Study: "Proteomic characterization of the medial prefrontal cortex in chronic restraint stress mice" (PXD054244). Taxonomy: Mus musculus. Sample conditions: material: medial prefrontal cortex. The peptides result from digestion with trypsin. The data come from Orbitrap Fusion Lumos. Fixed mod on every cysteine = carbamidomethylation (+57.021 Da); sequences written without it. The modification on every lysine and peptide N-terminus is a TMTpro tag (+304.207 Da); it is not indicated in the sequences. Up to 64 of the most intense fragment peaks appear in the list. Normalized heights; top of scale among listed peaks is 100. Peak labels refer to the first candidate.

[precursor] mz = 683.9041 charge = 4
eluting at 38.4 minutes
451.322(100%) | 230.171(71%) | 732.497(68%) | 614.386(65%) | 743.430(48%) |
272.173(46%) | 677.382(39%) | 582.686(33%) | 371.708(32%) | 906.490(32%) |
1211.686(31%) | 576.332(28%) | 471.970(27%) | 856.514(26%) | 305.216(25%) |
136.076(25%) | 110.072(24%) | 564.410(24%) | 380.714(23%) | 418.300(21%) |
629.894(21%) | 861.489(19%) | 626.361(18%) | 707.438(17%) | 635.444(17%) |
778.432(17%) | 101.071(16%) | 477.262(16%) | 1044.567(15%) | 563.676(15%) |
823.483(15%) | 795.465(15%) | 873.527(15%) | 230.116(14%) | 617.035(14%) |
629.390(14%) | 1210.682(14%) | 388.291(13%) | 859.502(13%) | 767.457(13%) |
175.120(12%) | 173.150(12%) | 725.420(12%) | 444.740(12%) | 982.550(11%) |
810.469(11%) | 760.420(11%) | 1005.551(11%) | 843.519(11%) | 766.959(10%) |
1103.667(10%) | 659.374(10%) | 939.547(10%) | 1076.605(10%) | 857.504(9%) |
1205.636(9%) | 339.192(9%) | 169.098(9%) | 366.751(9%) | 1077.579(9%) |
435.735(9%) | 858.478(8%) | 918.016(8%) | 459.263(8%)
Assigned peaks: 451.322 -> y1, 614.386 -> y2, 743.430 -> y3, 582.686 -> b7³⁺, 471.970 -> b4³⁺, 856.514 -> y4, 305.216 -> cleaved tag, 136.076 -> imm(Y), 626.361 -> b8³⁺, 101.071 -> imm(Q), 1044.567 -> y6, 563.676 -> b6³⁺, 873.527 -> b7²⁺, 725.420 -> y3-H2O
Sequences that fit:
  KEKDFQGMLEYK, confident
Elemental formula: C100[13C]28H206N20[15N]8O33S; Calculated mass: 2731.5725 Da; Precursor error: +5.4 ppm; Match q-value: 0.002; Protein: Unconventional myosin-Va (Myo5a, Q99104); Protein positions: 1467-1478; Species: Mus musculus; Observed mass: 2731.587 Da; Residues the ladder does not order: K1-D4, F5-Q6
Looks chimeric with: GDVTTQVALQPALK [z=3] - 477.262 -> b2, 564.410 -> y2, 576.332 -> b3, 635.444 -> y3, 677.382 -> b4, 732.497 -> y4, 778.432 -> b5, 906.490 -> b6, 1005.551 -> b7